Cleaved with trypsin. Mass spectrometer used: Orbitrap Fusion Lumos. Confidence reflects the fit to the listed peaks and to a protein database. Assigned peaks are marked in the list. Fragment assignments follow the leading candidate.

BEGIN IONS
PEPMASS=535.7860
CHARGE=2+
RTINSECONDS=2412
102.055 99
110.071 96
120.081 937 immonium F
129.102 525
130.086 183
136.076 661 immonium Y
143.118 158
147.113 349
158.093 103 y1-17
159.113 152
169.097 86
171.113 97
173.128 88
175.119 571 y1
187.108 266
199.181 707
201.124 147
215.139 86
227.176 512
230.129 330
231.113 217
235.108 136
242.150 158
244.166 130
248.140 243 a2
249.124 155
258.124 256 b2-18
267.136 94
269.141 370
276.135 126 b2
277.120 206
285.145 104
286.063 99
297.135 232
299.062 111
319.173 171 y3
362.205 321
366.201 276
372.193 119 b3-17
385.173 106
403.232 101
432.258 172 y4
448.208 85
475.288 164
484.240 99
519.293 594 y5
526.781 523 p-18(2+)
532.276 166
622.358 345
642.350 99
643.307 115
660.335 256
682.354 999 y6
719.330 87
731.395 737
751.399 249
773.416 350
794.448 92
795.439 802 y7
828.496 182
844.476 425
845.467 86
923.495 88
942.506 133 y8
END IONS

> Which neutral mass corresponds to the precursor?
The m/z less the proton mass (1.00728), all multiplied by 2, is 1069.557 Da.

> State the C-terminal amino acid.
Arginine, written R.

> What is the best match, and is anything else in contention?
QFIYSLGSR
Probability: 99%

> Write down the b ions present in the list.
b2.